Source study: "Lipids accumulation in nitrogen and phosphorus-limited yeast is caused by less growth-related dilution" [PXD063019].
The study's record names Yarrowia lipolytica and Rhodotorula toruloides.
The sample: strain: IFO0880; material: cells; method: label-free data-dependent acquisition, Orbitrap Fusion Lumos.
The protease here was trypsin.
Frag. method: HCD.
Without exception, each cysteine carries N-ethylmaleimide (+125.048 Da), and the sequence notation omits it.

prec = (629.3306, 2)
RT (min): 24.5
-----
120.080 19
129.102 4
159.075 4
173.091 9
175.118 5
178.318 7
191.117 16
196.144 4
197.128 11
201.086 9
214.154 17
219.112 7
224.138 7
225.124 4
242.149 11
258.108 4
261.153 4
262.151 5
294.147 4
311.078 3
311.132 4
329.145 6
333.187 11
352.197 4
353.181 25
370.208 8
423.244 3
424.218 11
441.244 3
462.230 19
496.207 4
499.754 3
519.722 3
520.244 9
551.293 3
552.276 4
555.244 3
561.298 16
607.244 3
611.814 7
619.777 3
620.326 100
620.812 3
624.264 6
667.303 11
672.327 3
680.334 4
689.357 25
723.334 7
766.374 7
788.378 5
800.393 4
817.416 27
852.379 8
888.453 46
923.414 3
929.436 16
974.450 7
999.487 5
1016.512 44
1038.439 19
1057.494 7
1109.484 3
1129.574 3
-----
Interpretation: QLQAQQVEASR (99%)
Modifications: none; Monoisotopic mass: 1256.6473 Da; Bonds covered: 9 of 10; Cleavage: one end was not made by the enzyme; Order not fixed by the main ion series: Q1-L2
Labelled peaks: 620.326 parent-18(2+), 888.453 y8, 1016.512 y9, 817.416 y7, 689.357 y6, 353.181 b3-17, 462.230 y4, 214.154 a2, 561.298 y5, 424.218 b4-17, 242.149 b2, 333.187 y3, 173.091 internal EA-28, 201.086 internal EA, 370.208 b3, 224.138 b2-18, 175.118 y1, 262.151 y2, 999.487 y9-17, 680.334 b6-17, 352.197 b3-18, 552.276 b5-17, 800.393 y7-17, 159.075 internal AS, 225.124 b2-17, 441.244 b4, 551.293 b5-18, 620.812 parent-17(2+), 499.754 y9-18(2+), 672.327 y6-17